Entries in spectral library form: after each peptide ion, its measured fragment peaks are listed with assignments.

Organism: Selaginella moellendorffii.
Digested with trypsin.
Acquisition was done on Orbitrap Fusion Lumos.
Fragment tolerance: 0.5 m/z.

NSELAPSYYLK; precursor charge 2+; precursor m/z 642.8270
BEGIN PEAKS
- 276.23 | 5.5
- 331.22 | 13.7 (b3)
- 389.37 | 9.5
- 390.28 | 12.6
- 391.37 | 5.9
- 426.36 | 8.0 (b4-H2O)
- 442.34 | 9.0
- 443.33 | 16.4
- 444.33 | 27.9 (b4)
- 460.41 | 24.7
- 461.35 | 35.3
- 462.39 | 13.4
- 497.40 | 17.2 (b5-H2O)
- 498.36 | 9.8
- 512.59 | 8.0
- 513.55 | 5.9
- 515.46 | 31.7 (b5)
- 516.55 | 5.4 (b5+i)
- 522.43 | 8.3
- 523.59 | 7.1
- 528.71 | 30.9
- 542.33 | 6.2
- 545.10 | 6.1
- 546.04 | 5.4
- 556.39 | 6.1
- 576.91 | 5.5
- 585.19 | 29.0
- 586.13 | 13.0
- 587.10 | 5.4
- 589.71 | 6.5
- 594.58 | 6.4
- 598.73 | 8.4
- 600.71 | 10.8
- 602.74 | 6.2
- 605.44 | 5.5
- 606.37 | 9.7
- 609.17 | 7.5
- 610.34 | 10.0
- 611.43 | 6.6
- 612.51 | 6.3 (b6)
- 613.35 | 9.9
- 614.49 | 7.2
- 616.67 | 10.9
- 617.57 | 7.5
- 618.44 | 10.3
- 620.19 | 8.6
- 620.85 | 12.8
- 622.63 | 9.3
- 624.24 | 33.3
- 625.30 | 41.5
- 626.20 | 14.7
- 627.53 | 15.5
- 628.54 | 8.5
- 630.13 | 27.9
- 631.25 | 19.9
- 632.12 | 12.5
- 633.20 | 52.3
- 634.20 | 95.6 (parent-H2O(2+))
- 635.31 | 7.3
- 651.81 | 9.5
- 662.97 | 5.8
- 709.60 | 6.0
- 712.23 | 16.8
- 713.42 | 6.2
- 720.71 | 6.6
- 728.42 | 6.4
- 732.93 | 9.5
- 742.54 | 7.0
- 748.85 | 5.4
- 770.61 | 100.0 (y6)
- 771.63 | 37.8 (y6+i)
- 775.24 | 8.4
- 779.48 | 10.4
- 781.47 | 7.2
- 784.89 | 5.4
- 789.85 | 17.6
- 790.72 | 39.0
- 791.69 | 12.4
- 793.72 | 6.5
- 816.63 | 10.4
- 817.67 | 7.1
- 825.64 | 8.3
- 826.68 | 7.3
- 841.64 | 76.4 (y7)
- 842.67 | 31.5 (y7+i)
- 847.57 | 5.7
- 875.03 | 7.6
- 875.86 | 31.8
- 876.86 | 8.8
- 897.82 | 5.8
- 927.74 | 47.6
- 928.72 | 28.1
- 929.63 | 7.6
- 954.76 | 45.2 (y8)
- 955.80 | 20.8 (y8+i)
- 969.77 | 5.7
- 1007.72 | 8.7
- 1083.77 | 20.1 (y9)
- 1084.82 | 8.3 (y9+i)
- 1138.83 | 7.9 (b10)
END PEAKS
Estimated confidence: 0.99

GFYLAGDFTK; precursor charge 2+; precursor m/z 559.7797
BEGIN PEAKS
- 205.22 | 7.8 (b2)
- 342.45 | 10.5
- 368.22 | 30.4 (b3)
- 369.23 | 8.2 (b3+i)
- 395.27 | 9.4 (y3)
- 427.40 | 12.1
- 428.33 | 7.7
- 429.48 | 37.1
- 436.11 | 9.0
- 437.15 | 8.2
- 441.43 | 7.1
- 452.29 | 9.0
- 453.42 | 10.3 (a4)
- 458.04 | 58.7 (y8(2+))
- 474.61 | 7.0
- 478.83 | 11.0
- 481.43 | 44.7 (b4)
- 482.41 | 13.2 (b4+i)
- 493.69 | 14.4
- 494.52 | 7.4
- 498.10 | 7.6
- 503.59 | 7.3
- 506.43 | 28.9
- 507.48 | 19.3
- 508.35 | 7.3
- 510.49 | 10.4 (y4)
- 512.44 | 13.6
- 513.41 | 11.3
- 517.45 | 7.0
- 518.70 | 7.0
- 524.45 | 25.2
- 525.50 | 21.3
- 526.62 | 8.7
- 527.49 | 9.0
- 528.36 | 7.8
- 529.40 | 8.0
- 531.88 | 9.1
- 533.10 | 15.8
- 538.25 | 20.9
- 539.05 | 11.6
- 539.80 | 8.0
- 540.49 | 30.5
- 541.55 | 41.2
- 542.58 | 26.0
- 543.60 | 17.3
- 544.57 | 14.7
- 546.59 | 10.7
- 547.54 | 28.2
- 548.53 | 34.4
- 549.75 | 26.6
- 550.70 | 81.8 (parent-H2O(2+))
- 551.49 | 55.8
- 552.39 | 67.6 (b5)
- 553.51 | 13.9 (b5+i)
- 567.39 | 60.0 (y5)
- 568.44 | 19.7 (y5+i)
- 577.52 | 29.7
- 578.51 | 22.2
- 583.60 | 7.4
- 609.34 | 10.3 (b6)
- 611.49 | 34.3
- 612.54 | 22.0
- 613.58 | 7.6
- 638.45 | 100.0 (y6)
- 639.48 | 30.0 (y6+i)
- 641.42 | 7.2
- 643.47 | 7.3
- 650.72 | 10.7
- 659.70 | 12.0
- 664.67 | 11.0
- 665.50 | 33.9
- 674.62 | 21.1
- 683.55 | 13.9
- 688.70 | 10.3
- 689.76 | 7.1
- 690.64 | 23.0
- 691.56 | 11.4
- 692.47 | 7.6
- 708.41 | 9.3
- 721.80 | 17.7
- 724.63 | 11.0 (b7)
- 732.79 | 10.7
- 740.72 | 10.3
- 747.82 | 7.9
- 751.62 | 55.8 (y7)
- 752.65 | 18.1 (y7+i)
- 775.73 | 9.2
- 778.61 | 12.0
- 802.64 | 26.2
- 803.75 | 6.9
- 857.69 | 10.5
- 858.73 | 8.1
- 872.72 | 10.3
- 902.74 | 7.7
- 914.68 | 43.1 (y8)
- 915.71 | 25.1 (y8+i)
- 918.55 | 12.0
- 919.74 | 17.2
- 972.75 | 10.2 (b9)
- 973.66 | 9.8
END PEAKS
Estimated confidence: 0.99

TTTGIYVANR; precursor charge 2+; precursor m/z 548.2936
BEGIN PEAKS
- 203.21 | 2.4 (b2)
- 289.19 | 3.5
- 360.33 | 5.5 (y3)
- 392.25 | 2.5
- 412.14 | 2.1
- 428.42 | 3.9
- 429.50 | 4.0
- 438.46 | 21.8 (y8-H2O(2+))
- 445.67 | 2.7
- 446.45 | 4.3
- 447.51 | 18.7 (y8(2+))
- 450.74 | 2.8
- 456.37 | 9.4 (b5-H2O)
- 459.34 | 8.0 (y4)
- 460.73 | 2.2
- 461.35 | 2.3
- 463.30 | 2.1
- 467.39 | 5.4
- 474.37 | 15.5 (b5)
- 475.44 | 6.2 (b5+i)
- 481.74 | 3.5
- 482.53 | 2.6
- 491.23 | 2.0
- 491.92 | 3.5
- 494.04 | 3.5
- 498.24 | 3.7
- 498.84 | 2.2
- 505.29 | 5.2
- 509.02 | 3.1
- 510.25 | 7.5
- 514.53 | 4.4
- 517.30 | 7.1
- 517.95 | 11.2
- 518.96 | 3.1
- 522.36 | 4.2
- 523.84 | 2.3
- 525.67 | 7.0
- 526.86 | 4.7
- 527.89 | 2.1
- 529.32 | 8.8
- 530.55 | 79.3
- 531.52 | 11.4
- 533.28 | 3.6
- 534.28 | 4.8
- 536.37 | 15.9
- 537.14 | 8.1
- 538.21 | 11.0
- 539.16 | 100.0 (parent-H2O(2+))
- 539.93 | 48.1
- 540.74 | 2.1
- 541.50 | 12.0
- 542.24 | 5.6
- 542.93 | 2.1
- 576.87 | 4.3
- 609.61 | 2.7
- 618.72 | 2.8
- 619.72 | 4.3
- 620.67 | 3.0
- 622.42 | 40.6 (y5)
- 623.43 | 12.9 (y5+i)
- 627.14 | 2.4
- 628.40 | 3.0
- 634.51 | 7.8
- 637.43 | 4.4 (b6)
- 638.80 | 5.2
- 642.86 | 2.4
- 648.81 | 4.9
- 658.51 | 2.9
- 667.46 | 3.0
- 674.52 | 2.1
- 678.51 | 2.6
- 679.52 | 2.9
- 683.25 | 2.8
- 695.88 | 2.5
- 700.69 | 3.6
- 705.54 | 3.2
- 716.24 | 4.7
- 717.08 | 4.3
- 722.83 | 2.5
- 728.32 | 2.0
- 735.64 | 6.2 (y6)
- 736.65 | 7.7 (b7)
- 737.58 | 4.9
- 739.80 | 2.2
- 748.93 | 2.2
- 756.66 | 6.1
- 789.56 | 2.2 (b8-H2O)
- 792.62 | 10.6 (y7)
- 793.63 | 3.0 (y7+i)
- 807.56 | 2.1 (b8)
- 818.66 | 4.3
- 854.63 | 2.9
- 892.89 | 3.3
- 893.67 | 19.1 (y8)
- 894.66 | 9.8 (y8+i)
- 904.33 | 2.1
- 912.48 | 2.0
- 922.68 | 2.6
- 923.74 | 3.2
- 940.75 | 3.3
END PEAKS
Estimated confidence: 0.99

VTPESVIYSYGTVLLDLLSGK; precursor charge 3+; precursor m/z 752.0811
BEGIN PEAKS
- 291.24 | 15.6 (y3)
- 292.28 | 4.0
- 404.33 | 4.9 (y4)
- 446.35 | 4.4
- 517.63 | 6.1 (y5)
- 520.03 | 4.7
- 573.59 | 4.2
- 581.48 | 4.0
- 589.83 | 10.9
- 590.59 | 5.7
- 599.38 | 5.5
- 613.42 | 10.7 (b6)
- 620.91 | 4.0
- 632.53 | 28.5 (y6)
- 633.57 | 16.8
- 640.66 | 6.0
- 648.10 | 4.9
- 649.61 | 5.9
- 656.06 | 5.5
- 662.67 | 8.3
- 666.90 | 8.9
- 672.01 | 5.6
- 679.87 | 100.0
- 680.95 | 16.1
- 685.72 | 22.2
- 686.57 | 5.9
- 687.59 | 4.0
- 690.14 | 23.8 (b13-H2O(2+))
- 690.89 | 8.8
- 698.74 | 13.1
- 708.47 | 6.2
- 712.10 | 7.5
- 713.79 | 7.6
- 716.39 | 5.7
- 720.44 | 5.8
- 723.92 | 5.5
- 725.63 | 6.4
- 726.64 | 18.8 (b7)
- 727.60 | 6.5
- 729.79 | 7.6
- 733.72 | 19.3
- 734.67 | 41.1
- 735.55 | 10.3
- 737.50 | 4.5
- 740.06 | 21.2
- 741.28 | 6.0
- 742.69 | 11.7
- 743.56 | 12.7
- 744.18 | 5.5
- 745.66 | 17.3 (y7)
- 774.00 | 4.4
- 812.54 | 14.6
- 821.71 | 11.6 (y15(2+))
- 824.33 | 5.5
- 826.59 | 9.2
- 858.74 | 35.6 (y8)
- 859.72 | 14.2 (y8+i)
- 860.73 | 6.3
- 862.09 | 4.3
- 869.68 | 7.6
- 870.51 | 5.6
- 876.40 | 4.2
- 882.95 | 20.8
- 883.69 | 5.4
- 886.22 | 4.0
- 889.67 | 7.6 (b8)
- 890.84 | 11.0
- 891.75 | 5.5
- 897.73 | 7.8
- 903.84 | 4.1
- 906.64 | 9.7
- 912.29 | 6.8
- 913.88 | 4.2
- 915.49 | 5.4
- 917.84 | 5.4
- 918.91 | 4.1
- 925.35 | 6.7
- 926.39 | 48.8 (b17(2+))
- 927.13 | 8.6
- 927.76 | 5.2
- 945.81 | 4.4
- 947.23 | 5.2
- 957.82 | 5.0 (y9)
- 974.00 | 6.2
- 976.66 | 5.7 (b9)
- 978.24 | 5.9
- 982.92 | 68.4 (b18(2+))
- 983.81 | 15.3
- 1011.95 | 4.8
- 1012.81 | 4.8
- 1017.84 | 5.3
- 1019.01 | 29.4
- 1019.78 | 15.3
- 1026.36 | 10.5 (b19(2+))
- 1027.98 | 89.4 (y19(2+))
- 1028.89 | 33.6
- 1075.85 | 5.3
- 1110.83 | 4.4
- 1115.83 | 8.5 (y11)
- 1279.87 | 7.3
END PEAKS
Estimated confidence: 0.99

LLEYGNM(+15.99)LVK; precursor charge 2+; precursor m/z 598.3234
BEGIN PEAKS
- 199.23 | 8.7 (a2)
- 227.27 | 11.4 (b2)
- 356.33 | 12.7 (b3)
- 359.46 | 3.2 (y3)
- 458.91 | 3.3
- 467.64 | 7.2
- 474.48 | 3.2
- 475.59 | 2.4
- 476.54 | 11.5 (y8-H2O(2+))
- 485.48 | 18.7 (y8(2+))
- 490.81 | 3.4
- 491.45 | 5.6 (a4)
- 499.56 | 2.5
- 506.57 | 5.0 (y4)
- 507.53 | 2.6
- 513.69 | 2.5
- 516.80 | 2.8
- 519.38 | 12.5 (b4)
- 520.37 | 2.3 (b4+i)
- 525.73 | 2.3
- 532.72 | 2.6
- 542.04 | 16.2 (y9(2+))
- 544.47 | 3.2
- 546.64 | 2.4
- 549.50 | 3.3
- 550.41 | 3.5
- 551.17 | 3.3
- 552.91 | 2.3
- 554.38 | 3.0
- 557.61 | 3.0
- 560.76 | 5.6
- 561.77 | 2.4
- 563.22 | 2.8
- 565.45 | 3.0
- 566.81 | 7.2
- 571.39 | 4.4
- 572.22 | 7.4
- 575.77 | 3.3
- 576.53 | 4.6 (b5)
- 577.78 | 2.8
- 579.74 | 4.6
- 580.41 | 5.5
- 581.26 | 10.3
- 582.19 | 4.1
- 585.77 | 7.6
- 586.58 | 11.0
- 588.30 | 5.5
- 589.20 | 36.3 (parent-H2O(2+))
- 589.93 | 19.8
- 620.58 | 4.4
- 621.67 | 2.5
- 653.92 | 2.4
- 656.84 | 3.1
- 677.53 | 41.9 (y6)
- 678.55 | 8.0 (y6+i)
- 683.86 | 3.3
- 687.29 | 8.0
- 688.20 | 5.6
- 696.97 | 2.3
- 705.10 | 2.4
- 706.45 | 3.4
- 712.56 | 5.0
- 715.20 | 3.2
- 719.53 | 6.2
- 721.85 | 4.3
- 723.77 | 2.3
- 725.66 | 5.3
- 731.84 | 2.9
- 735.64 | 2.5
- 736.65 | 2.4
- 739.08 | 2.6
- 740.18 | 2.5
- 751.63 | 2.4
- 758.65 | 3.1
- 768.90 | 4.3
- 791.98 | 2.2
- 802.64 | 2.3
- 805.55 | 4.8
- 806.59 | 3.0
- 808.70 | 4.2
- 816.23 | 2.4
- 824.85 | 2.7
- 837.60 | 4.3 (b7)
- 839.77 | 2.8
- 840.59 | 62.4 (y7)
- 841.58 | 30.2 (y7+i)
- 842.87 | 2.7
- 851.66 | 3.3
- 882.69 | 5.5
- 919.79 | 2.5
- 950.75 | 3.9
- 951.71 | 4.9
- 952.75 | 3.6
- 969.66 | 100.0 (y8)
- 970.62 | 42.1 (y8+i)
- 971.47 | 2.6
- 1032.67 | 4.5 (b9-NH3)
- 1049.69 | 26.0 (b9)
- 1050.73 | 15.1 (b9+i)
- 1082.80 | 2.9
END PEAKS
Estimated confidence: 0.99